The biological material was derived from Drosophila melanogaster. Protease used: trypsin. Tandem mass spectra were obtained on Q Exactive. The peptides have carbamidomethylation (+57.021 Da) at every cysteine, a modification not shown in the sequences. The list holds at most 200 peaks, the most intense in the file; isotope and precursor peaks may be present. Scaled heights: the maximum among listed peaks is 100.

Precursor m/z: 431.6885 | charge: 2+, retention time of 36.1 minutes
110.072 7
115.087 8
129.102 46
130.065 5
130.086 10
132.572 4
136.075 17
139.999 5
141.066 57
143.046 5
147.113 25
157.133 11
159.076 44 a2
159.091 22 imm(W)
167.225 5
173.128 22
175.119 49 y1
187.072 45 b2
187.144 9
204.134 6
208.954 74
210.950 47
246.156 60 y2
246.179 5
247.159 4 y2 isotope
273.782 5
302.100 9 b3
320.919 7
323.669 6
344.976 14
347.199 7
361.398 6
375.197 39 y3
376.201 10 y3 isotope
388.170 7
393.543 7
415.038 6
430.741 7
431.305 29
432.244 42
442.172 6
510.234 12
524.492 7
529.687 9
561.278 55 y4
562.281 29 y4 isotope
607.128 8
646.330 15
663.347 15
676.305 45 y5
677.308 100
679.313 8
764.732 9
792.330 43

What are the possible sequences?
ADDWEAR, probability 99%

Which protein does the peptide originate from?
Dynein, axonemal, heavy chain 3, isoform D (Dnah3, Q9VZ77), residues 1290 to 1296.